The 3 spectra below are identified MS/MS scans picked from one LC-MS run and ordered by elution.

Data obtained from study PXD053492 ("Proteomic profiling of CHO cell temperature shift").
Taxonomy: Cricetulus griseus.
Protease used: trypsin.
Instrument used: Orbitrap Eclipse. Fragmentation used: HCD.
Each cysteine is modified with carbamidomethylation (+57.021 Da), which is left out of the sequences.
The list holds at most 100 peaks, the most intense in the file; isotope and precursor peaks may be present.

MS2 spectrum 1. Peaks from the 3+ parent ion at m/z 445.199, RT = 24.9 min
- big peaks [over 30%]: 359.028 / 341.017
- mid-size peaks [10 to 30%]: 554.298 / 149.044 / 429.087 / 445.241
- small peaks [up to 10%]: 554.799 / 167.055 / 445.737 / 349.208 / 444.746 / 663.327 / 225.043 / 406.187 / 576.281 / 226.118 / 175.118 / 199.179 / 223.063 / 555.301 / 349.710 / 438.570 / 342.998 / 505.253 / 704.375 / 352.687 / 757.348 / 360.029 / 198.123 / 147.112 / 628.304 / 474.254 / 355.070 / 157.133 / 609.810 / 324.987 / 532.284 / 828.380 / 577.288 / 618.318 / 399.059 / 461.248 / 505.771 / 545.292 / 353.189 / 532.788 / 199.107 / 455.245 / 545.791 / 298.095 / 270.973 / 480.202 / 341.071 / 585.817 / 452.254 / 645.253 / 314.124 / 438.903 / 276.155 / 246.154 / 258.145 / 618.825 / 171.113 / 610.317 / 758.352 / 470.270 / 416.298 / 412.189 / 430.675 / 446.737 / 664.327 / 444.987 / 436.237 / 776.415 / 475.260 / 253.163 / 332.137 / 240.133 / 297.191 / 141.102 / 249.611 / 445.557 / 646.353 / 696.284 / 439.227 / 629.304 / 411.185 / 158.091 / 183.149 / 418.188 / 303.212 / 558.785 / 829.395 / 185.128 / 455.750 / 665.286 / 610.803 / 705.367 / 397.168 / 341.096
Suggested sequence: HCVTM(+15.99)NTPTEK (confidence 0.90)
Mods: oxidation on M5 | Chemical formula: C53H88N16O20S2
Peak annotations: y1 at 147.112; y4 at 474.254; b2 at 298.095; b4-H2O at 480.202; b5 at 645.253; b5-H2O(2+) at 314.124; y2 at 276.155; y2-H2O at 258.145; b7(2+) at 430.675; y4 iso1 at 475.260; b4(2+) at 249.611; b3 at 397.168
Another precursor seems to contribute: LRGGEDEAVCAR, charge 3, m/z 444.88; its peaks: y1 at 175.118; y2 at 246.154; y3 at 406.187; y4 at 505.253; b6 at 628.304; b7 at 757.348; b8 at 828.380

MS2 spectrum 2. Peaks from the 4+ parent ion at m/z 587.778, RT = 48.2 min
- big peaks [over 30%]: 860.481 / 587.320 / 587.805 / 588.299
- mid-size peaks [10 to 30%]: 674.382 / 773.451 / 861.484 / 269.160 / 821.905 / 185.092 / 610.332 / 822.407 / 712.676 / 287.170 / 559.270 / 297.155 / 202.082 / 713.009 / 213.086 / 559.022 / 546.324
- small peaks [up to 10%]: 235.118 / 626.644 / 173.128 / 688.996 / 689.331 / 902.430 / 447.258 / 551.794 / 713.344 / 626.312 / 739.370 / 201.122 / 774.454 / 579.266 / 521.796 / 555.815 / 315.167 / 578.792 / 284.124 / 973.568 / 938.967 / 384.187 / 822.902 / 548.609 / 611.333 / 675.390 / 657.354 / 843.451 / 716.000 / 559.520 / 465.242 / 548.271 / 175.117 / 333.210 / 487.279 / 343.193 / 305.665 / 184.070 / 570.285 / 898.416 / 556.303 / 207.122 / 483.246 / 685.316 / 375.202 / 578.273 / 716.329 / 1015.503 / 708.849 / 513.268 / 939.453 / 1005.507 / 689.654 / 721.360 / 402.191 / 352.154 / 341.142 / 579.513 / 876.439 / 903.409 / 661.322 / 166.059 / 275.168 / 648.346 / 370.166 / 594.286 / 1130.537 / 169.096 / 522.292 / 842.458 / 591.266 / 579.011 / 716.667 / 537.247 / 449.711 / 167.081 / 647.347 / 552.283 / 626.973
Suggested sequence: DPAGMPHPETGKDLYEPTHGAK (confidence 0.99)
Mods: none | Chemical formula: C102H154N28O34S
Peak annotations: internal TGK-H2O at 269.160; y15(2+) at 821.905; a2 at 185.092; y6 at 610.332; y15(2+) iso1 at 822.407; y20(3+) at 712.676; internal TGK at 287.170; y21(4+) iso1 at 559.270; y6-NH3(2+) at 297.155; y20(3+) iso1 at 713.009; b2 at 213.086; y21(4+) at 559.022; y17(3+) iso1 at 626.644; y19(3+) at 688.996; y19(3+) iso1 at 689.331; y8 at 902.430; y20(3+) iso2 at 713.344; y17(3+) at 626.312; y7 at 739.370; y2-NH3 at 201.122; b3 at 284.124; y17(2+) at 938.967; y15(2+) iso2 at 822.902; y15(3+) iso1 at 548.609; y6 iso1 at 611.333; y21(4+) iso2 at 559.520; y15(3+) at 548.271; y6(2+) at 305.665; y9 at 1015.503; y13(2+) at 708.849; y5 at 513.268; y7-H2O at 721.360; b4 at 341.142; y3 at 275.168; y10 at 1130.537; internal PAGMPH at 591.266; b15(3+) at 537.247; y17(3+) iso2 at 626.973
Another precursor seems to contribute: GGSISVQVNSVK, charge 2, m/z 587.82; its peaks: b3 at 202.082; b4 at 315.167; y3 at 333.210; y4 at 447.258; y5 at 546.324; y6 at 674.382; y7 at 773.451; y8 at 860.481; y9 at 973.568

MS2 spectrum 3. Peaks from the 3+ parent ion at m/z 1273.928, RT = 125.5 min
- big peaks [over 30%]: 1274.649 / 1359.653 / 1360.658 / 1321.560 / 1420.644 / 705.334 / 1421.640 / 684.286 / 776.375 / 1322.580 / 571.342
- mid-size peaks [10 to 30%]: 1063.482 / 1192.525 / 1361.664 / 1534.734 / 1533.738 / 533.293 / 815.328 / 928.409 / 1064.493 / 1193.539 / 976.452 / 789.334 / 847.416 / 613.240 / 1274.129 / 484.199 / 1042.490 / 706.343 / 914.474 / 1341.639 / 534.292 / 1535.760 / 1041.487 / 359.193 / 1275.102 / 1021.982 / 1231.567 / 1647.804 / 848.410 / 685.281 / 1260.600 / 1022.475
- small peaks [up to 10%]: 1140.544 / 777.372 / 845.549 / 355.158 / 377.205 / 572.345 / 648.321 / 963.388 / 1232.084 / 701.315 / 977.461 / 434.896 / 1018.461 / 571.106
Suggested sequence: DGSSVDEVKTELVPEQEEAMLLVEESEAAGDGVETK (confidence 0.90)
Mods: none | Chemical formula: C159H259N39O67S
Peak annotations: b13 at 1359.653; b13 iso1 at 1360.658; y13 at 1321.560; y14 at 1420.644; y7 at 705.334; y14 iso1 at 1421.640; internal PEQEEA at 684.286; y8 at 776.375; y11 at 1063.482; y12 at 1192.525; b13 iso2 at 1361.664; y15 iso1 at 1534.734; y15 at 1533.738; y5 at 533.293; y11 iso1 at 1064.493; y10 at 976.452; b8 at 789.334; y9 at 847.416; y7 iso1 at 706.343; b13-H2O at 1341.639; y5 iso1 at 534.292; y3-H2O at 359.193; b19(2+) at 1021.982; b12 at 1260.600; b19(2+) iso1 at 1022.475; y8 iso1 at 777.372; internal PEQ at 355.158; y3 at 377.205; y6 at 648.321; y10 iso1 at 977.461; b10 at 1018.461